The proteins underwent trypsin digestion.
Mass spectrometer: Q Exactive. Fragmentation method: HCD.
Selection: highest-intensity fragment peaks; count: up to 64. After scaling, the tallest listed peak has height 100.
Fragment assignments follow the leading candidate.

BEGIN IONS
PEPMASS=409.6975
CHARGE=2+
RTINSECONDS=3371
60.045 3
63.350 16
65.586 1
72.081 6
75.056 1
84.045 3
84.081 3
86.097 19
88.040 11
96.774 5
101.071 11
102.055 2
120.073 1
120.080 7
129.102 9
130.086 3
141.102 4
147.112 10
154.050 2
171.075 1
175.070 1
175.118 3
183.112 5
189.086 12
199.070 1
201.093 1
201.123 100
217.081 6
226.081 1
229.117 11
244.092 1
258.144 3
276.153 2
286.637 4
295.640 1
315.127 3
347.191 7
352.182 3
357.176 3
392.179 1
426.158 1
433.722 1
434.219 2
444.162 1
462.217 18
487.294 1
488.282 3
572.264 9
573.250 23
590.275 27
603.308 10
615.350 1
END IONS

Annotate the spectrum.
y1 +K: 147.11
y2 +E: 276.15
y3 +A: 347.19
y4 +D: 462.22
y5 +Q: 590.28
y5++: 295.64
y6++ +L: 352.18
b2 +DL: 229.12
b3 +Q: 357.18
y1-H2O: 129.10
y1-NH3: 130.09
y2-H2O: 258.14
y5-H2O: 572.26
y5-NH3: 573.25
y5-H2O++: 286.64
a1: 88.04
a2: 201.12
int(QD): 244.09
int(QDA): 315.13
E-H2O immonium: 84.05
K-NH3 immonium: 84.08
L/I immonium: 86.10
Q immonium: 101.07
E immonium: 102.06

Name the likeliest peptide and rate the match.
DLQDAEK
Reliability: near certain, 99%

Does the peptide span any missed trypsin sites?
No site was missed.

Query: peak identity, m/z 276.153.
m/z 276.153 represents y2, namely the last 2 residues (EK), charge 1+.